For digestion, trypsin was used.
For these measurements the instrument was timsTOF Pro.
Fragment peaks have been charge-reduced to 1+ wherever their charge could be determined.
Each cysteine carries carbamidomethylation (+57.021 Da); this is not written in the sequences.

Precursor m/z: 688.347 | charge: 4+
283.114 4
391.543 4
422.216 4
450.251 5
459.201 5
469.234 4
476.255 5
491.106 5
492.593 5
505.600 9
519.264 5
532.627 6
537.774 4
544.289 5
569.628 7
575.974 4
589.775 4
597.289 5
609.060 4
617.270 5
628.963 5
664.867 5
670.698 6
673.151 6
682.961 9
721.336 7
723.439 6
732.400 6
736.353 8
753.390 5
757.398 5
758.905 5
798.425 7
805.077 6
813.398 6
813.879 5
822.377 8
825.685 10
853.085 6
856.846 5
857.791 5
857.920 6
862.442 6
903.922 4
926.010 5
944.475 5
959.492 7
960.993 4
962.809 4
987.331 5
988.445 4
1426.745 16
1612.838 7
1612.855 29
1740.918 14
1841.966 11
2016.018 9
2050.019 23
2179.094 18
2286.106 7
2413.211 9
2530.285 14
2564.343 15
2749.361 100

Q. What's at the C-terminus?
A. It is arginine (R).

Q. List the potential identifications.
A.
  GYTHLYSSTQVSVRPLQHTQYER 0.99

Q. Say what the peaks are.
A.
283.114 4 ?
391.543 4 ?
422.216 4 ?
450.251 5 ?
459.201 5 b4
469.234 4 ?
476.255 5 y11+++
491.106 5 ?
492.593 5 ?
505.600 9 ?
519.264 5 ?
532.627 6 ?
537.774 4 y8++
544.289 5 ?
569.628 7 ?
575.974 4 ?
589.775 4 ?
597.289 5 ?
609.060 4 ?
617.270 5 ?
628.963 5 ?
664.867 5 ?
670.698 6 ?
673.151 6 ?
682.961 9 ?
721.336 7 ?
723.439 6 ?
732.400 6 ?
736.353 8 ?
753.390 5 ?
757.398 5 y12++
758.905 5 ?
798.425 7 y13-NH3++
805.077 6 ?
813.398 6 ?
813.879 5 ?
822.377 8 b7
825.685 10 ?
853.085 6 ?
856.846 5 ?
857.791 5 ?
857.920 6 ?
862.442 6 y14-NH3++
903.922 4 ?
926.010 5 ?
944.475 5 ?
959.492 7 b17++
960.993 4 ?
962.809 4 ?
987.331 5 ?
988.445 4 ?
1426.745 16 y11
1612.838 7 ?
1612.855 29 y13
1740.918 14 y14
1841.966 11 y15
2016.018 9 y17
2050.019 23 ?
2179.094 18 y18
2286.106 7 ?
2413.211 9 ?
2530.285 14 y21
2564.343 15 ?
2749.361 100 ?

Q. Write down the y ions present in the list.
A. y8, y11, y12, y13, y14, y15, y17, y18 and y21.